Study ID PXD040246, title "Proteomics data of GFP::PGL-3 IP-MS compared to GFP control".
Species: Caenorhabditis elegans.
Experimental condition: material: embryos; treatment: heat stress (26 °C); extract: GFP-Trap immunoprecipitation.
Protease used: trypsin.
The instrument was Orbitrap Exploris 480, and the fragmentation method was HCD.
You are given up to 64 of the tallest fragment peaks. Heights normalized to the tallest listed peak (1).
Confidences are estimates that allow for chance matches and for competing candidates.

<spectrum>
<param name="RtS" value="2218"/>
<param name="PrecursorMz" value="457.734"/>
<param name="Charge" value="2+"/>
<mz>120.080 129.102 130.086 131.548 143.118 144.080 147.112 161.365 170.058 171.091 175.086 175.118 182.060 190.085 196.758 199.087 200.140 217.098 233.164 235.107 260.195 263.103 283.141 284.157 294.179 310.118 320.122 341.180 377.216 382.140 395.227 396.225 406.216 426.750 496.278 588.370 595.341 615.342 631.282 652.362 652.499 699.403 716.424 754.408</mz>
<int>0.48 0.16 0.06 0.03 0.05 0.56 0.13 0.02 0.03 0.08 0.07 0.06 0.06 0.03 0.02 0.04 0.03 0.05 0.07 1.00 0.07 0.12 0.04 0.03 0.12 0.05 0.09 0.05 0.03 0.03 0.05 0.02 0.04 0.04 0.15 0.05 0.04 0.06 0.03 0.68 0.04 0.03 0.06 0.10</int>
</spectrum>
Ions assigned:
* 147.112 = y1 +K
* 294.179 = y2 +F
* 395.227 = y3 +T
* 496.278 = y4 +T
* 595.341 = y5 +V
* 652.362 = y6 +G
* 263.103 = b2 +DF
* 320.122 = b3 +G
* 129.102 = y1-H2O
* 130.086 = y1-NH3
* 377.216 = y3-H2O
* 235.107 = a2
* 120.080 = imm(F)
Peptide: DFGVTTFK
Confidence: very high, 99%
Other contenders: none
Mods: none
Share of listed intensity explained: 62%
Backbone bonds with an ion: 6 of 7
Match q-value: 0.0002
Source protein: Dynactin subunit 4 (dnc-4, Q18194)
Organism: Caenorhabditis elegans
Observed mass: 913.453 Da
Order taken from the database: D1-F2